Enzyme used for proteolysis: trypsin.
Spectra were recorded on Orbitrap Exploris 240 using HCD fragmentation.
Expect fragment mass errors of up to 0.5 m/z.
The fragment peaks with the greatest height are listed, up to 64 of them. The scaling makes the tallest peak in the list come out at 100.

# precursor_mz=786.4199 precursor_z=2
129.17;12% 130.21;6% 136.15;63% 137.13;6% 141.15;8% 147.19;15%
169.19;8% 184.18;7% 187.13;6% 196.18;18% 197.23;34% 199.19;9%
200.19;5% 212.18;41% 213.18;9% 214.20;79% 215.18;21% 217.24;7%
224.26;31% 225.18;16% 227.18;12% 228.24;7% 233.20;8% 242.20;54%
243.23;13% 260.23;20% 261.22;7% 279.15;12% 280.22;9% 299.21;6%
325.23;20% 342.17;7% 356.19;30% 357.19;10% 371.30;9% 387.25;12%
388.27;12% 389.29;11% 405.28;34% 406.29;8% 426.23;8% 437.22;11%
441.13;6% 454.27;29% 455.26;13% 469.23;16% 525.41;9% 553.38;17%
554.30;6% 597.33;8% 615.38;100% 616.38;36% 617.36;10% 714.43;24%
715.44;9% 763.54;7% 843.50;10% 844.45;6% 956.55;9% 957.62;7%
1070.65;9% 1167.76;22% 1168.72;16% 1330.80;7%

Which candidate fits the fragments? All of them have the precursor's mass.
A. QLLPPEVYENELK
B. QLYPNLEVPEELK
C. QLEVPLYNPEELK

Final answer: B, QLYPNLEVPEELK.

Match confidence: 0.99
Fragment annotation: 147.19 is y1 | 260.23 is y2 | 389.29 is y3 | 615.38 is y5 | 714.43 is y6 | 843.50 is y7 | 956.55 is y8 | 1070.65 is y9 | 1167.76 is y10 | 1330.80 is y11 | 242.20 is b2 | 405.28 is b3 | 129.17 is y1-H2O | 371.30 is y3-H2O | 597.33 is y5-H2O | 224.26 is b2-H2O | 387.25 is b3-H2O | 388.27 is b3-NH3 | 214.20 is a2 | 136.15 is imm Y | 406.29 is b3 iso1 | 715.44 is y6 iso1 | 844.45 is y7 iso1 | 1168.72 is y10 iso1